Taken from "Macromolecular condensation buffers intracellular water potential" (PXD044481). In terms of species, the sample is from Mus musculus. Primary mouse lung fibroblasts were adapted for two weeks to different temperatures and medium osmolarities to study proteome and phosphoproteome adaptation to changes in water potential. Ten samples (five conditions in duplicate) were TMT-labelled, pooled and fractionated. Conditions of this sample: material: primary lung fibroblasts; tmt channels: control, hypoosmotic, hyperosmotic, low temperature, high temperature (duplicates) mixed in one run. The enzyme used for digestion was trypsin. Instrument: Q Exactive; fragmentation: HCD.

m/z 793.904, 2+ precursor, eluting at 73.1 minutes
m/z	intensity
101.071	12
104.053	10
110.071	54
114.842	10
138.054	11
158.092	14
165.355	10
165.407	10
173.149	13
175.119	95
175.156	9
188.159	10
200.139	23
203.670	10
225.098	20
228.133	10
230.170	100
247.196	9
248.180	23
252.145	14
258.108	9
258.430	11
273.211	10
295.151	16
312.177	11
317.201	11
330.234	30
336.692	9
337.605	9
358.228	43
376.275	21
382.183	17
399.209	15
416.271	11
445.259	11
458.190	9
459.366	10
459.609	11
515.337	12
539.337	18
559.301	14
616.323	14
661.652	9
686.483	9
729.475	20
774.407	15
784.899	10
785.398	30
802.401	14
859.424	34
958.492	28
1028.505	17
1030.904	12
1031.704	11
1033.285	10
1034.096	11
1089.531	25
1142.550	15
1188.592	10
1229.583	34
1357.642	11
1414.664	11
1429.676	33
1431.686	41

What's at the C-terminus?
Arginine [R].

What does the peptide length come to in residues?
Residues: 12.

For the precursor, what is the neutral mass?
A neutral mass of 1585.793 Da follows from (m/z − 1.00728) × 2.

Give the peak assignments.
tag ion (230.17), y1 (175.12), H immonium (110.07), b1 (358.23), y11 (1229.58), b6 (859.42), a1 (330.23), b7 (958.49), b8 (1089.53), internal-SH (225.10), y9 (1028.51), y3-NH3 (382.18), y2-NH3 (295.15), a5 (774.41), y3 (399.21), y10 (1142.55), y1-NH3 (158.09), b5 (802.40), b4 (616.32), b3 (559.30), Q immonium (101.07), b2 (445.26), y2 (312.18), parent-H2O++ (784.90), b9 (1188.59), M immonium (104.05)

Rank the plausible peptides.
[TMT6plex]-QSNGWGVMVSHR
Confidence in the match: firm, 99%

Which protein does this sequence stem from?
Alpha-enolase (Eno1, P17182), residues 361 to 372; number of other genes with the same peptide: 1.

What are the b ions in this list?
b1, b2, b3, b4, b5, b6, b7, b8 and b9.

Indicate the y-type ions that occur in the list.
y1, y2, y3, y9, y10 and y11.